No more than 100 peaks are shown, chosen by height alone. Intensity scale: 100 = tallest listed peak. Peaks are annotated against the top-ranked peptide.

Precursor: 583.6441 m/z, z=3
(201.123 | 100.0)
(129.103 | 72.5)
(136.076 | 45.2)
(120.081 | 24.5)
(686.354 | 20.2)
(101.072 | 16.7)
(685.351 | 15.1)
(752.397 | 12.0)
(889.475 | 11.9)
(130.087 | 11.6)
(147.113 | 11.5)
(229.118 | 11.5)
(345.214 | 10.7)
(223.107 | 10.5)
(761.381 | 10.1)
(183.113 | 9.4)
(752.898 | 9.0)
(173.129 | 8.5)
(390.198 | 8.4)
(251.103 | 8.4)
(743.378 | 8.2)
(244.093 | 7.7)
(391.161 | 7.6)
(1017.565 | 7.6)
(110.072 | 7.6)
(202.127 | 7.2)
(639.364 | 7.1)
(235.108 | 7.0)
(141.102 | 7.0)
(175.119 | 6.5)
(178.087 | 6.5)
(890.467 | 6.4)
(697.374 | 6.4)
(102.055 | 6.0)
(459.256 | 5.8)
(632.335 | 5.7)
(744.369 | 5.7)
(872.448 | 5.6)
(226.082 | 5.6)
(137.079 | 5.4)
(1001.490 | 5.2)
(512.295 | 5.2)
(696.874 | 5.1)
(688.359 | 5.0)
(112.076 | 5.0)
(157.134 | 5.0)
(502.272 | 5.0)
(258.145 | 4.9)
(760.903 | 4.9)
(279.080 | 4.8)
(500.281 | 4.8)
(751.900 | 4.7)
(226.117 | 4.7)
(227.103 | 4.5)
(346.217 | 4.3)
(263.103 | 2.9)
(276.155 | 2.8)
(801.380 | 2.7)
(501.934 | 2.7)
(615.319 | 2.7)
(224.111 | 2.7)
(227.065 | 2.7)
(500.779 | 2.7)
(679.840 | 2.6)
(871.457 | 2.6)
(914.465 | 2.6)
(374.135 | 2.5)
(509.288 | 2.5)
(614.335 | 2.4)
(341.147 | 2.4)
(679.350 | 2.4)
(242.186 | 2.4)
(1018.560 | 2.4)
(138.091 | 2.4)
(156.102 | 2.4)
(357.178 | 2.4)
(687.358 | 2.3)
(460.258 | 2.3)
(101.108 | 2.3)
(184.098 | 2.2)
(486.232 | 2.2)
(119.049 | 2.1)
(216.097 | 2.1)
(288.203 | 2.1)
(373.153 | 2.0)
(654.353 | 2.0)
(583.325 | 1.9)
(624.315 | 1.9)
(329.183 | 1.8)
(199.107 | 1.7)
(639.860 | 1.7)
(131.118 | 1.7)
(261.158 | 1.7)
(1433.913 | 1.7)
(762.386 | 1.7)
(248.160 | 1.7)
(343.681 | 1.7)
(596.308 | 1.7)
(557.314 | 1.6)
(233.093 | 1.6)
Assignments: [(147.11, "y1 +K"), (276.16, "y2 +E"), (390.20, "y3 +N"), (632.34, "y5 +NK"), (761.38, "y6 +E"), (889.48, "y7 +K"), (1017.57, "y8 +K"), (509.29, "y8++"), (639.36, "y10++ +FL"), (696.87, "y11++ +N[+0.9840]"), (760.90, "y12++ +Q"), (229.12, "b2 +DL"), (357.18, "b3 +Q"), (129.10, "y1-H2O"), (130.09, "y1-NH3"), (258.15, "y2-H2O"), (500.28, "y4-H2O"), (614.34, "y5-H2O"), (615.32, "y5-NH3"), (743.38, "y6-H2O"), (871.46, "y7-H2O"), (872.45, "y7-NH3"), (557.31, "y9-NH3++"), (688.36, "y11-NH3++"), (751.90, "y12-H2O++"), (752.40, "y12-NH3++"), (201.12, "a2"), (329.18, "a3"), (216.10, "internal QN[+0.9840]-CO"), (235.11, "internal N[+0.9840]F-CO"), (242.19, "internal LK"), (244.09, "internal QN[+0.9840]"), (261.16, "internal FL"), (263.10, "internal N[+0.9840]F"), (391.16, "internal QN[+0.9840]F"), (486.23, "internal ENKN"), (101.07, "imm. Q"), (101.11, "imm. K"), (102.06, "imm. E"), (120.08, "imm. F"), (202.13, "a2 isotope"), (697.37, "y11++ isotope"), (752.90, "y12-NH3++ isotope"), (762.39, "y6 isotope"), (1018.56, "y8 isotope")]
Peptide call: DLQN[+0.9840]FLKKENKNEK (0.99)
Chemical formula: C76H125N21O26
Monoisotopic mass: 1747.9105 Da
Share of listed intensity explained: 60%
From protein: Protein S100-A9 (S100A9, P06702)
Protein positions: 44-57
Protein's organism: Homo sapiens

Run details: Organism(s): Homo sapiens. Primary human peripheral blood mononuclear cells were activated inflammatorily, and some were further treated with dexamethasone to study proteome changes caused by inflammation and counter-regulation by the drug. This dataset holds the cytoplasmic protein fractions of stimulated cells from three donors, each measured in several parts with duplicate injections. Sample conditions: material: peripheral blood mononuclear cells; treatment: inflammatory stimulation; extract: cytoplasmic protein fraction; method: Q Exactive, shotgun LC-MS/MS. Digestion of the proteins employed trypsin. Ions fragmented via HCD.